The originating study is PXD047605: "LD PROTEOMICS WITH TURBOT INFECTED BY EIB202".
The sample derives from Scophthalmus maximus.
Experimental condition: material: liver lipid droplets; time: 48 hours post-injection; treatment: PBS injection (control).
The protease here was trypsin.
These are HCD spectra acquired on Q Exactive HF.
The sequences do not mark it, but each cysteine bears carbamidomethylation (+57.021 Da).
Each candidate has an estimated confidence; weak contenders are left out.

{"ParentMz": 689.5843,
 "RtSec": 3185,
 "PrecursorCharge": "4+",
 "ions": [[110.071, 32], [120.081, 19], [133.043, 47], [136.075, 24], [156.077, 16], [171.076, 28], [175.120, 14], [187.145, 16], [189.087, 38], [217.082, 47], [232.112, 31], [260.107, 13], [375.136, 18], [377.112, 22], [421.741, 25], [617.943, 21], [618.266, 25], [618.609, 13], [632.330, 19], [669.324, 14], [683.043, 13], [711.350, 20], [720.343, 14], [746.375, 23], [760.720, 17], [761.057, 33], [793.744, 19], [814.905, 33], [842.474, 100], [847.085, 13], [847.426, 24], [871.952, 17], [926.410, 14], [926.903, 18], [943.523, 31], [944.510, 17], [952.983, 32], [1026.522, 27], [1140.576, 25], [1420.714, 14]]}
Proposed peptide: TDCVDLFYLHAPDHQTPIQDTLR [near certain]
Modifications: only the fixed ones
Formula: C121H183N33O39S
Error: +0.3 ppm
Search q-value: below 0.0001
Measured neutral mass: 2754.308 Da
Order taken from the database: T1-D2, D5-L6, Y8-L9, P12-Q15, P17-I18, Q19-L22
Interpreted peaks:
- y1, 175.120
- y5, 632.330
- y7, 842.474
- y7++, 421.741
- y8, 943.523
- y12, 1420.714
- y13++, 746.375
- y14++, 814.905
- y16++, 952.983
- y17++, 1026.522
- y19++, 1140.576
- y19+++, 760.720
- y20+++, 793.744
- y21+++, 847.085
- b2, 217.082
- b3, 377.112
- a2, 189.087
- int(CV-CO), 232.112
- int(CV), 260.107
- int(DCV), 375.136
- Imm-H, 110.071
- Imm-F, 120.081
- Imm-C(cam), 133.043
- Imm-Y, 136.075
- y19+++ iso1, 761.057
- y21+++ iso1, 847.426